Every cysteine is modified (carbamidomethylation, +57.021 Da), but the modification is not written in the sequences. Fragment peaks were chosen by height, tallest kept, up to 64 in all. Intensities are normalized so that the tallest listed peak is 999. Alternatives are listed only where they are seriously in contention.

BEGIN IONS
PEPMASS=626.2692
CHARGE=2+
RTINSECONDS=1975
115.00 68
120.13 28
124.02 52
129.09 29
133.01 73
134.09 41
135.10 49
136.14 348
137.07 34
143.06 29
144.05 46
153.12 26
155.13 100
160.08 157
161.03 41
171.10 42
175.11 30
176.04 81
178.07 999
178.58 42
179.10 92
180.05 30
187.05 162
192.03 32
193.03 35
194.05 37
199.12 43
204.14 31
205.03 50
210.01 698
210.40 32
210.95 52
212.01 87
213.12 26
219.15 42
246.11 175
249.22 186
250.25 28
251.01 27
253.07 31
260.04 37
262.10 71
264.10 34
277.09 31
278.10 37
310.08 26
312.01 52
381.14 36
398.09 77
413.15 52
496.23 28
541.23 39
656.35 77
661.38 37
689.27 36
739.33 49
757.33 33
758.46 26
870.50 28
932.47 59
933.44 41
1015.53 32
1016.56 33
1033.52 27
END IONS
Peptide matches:
1. YICDHQDTLS [0.35]
2. other [0.65]
Observed mass: 1250.524 Da
Peaks accounted for: 249.22 a2, 932.47 b7, 219.15 y2, 933.44 b7 13C, 689.27 b5, 1015.53 b8-H2O, 277.09 b2, 1033.52 b8

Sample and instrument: Digestion of the proteins employed trypsin. Frag. method: HCD. Fragment m/z values are accurate only to about 0.5.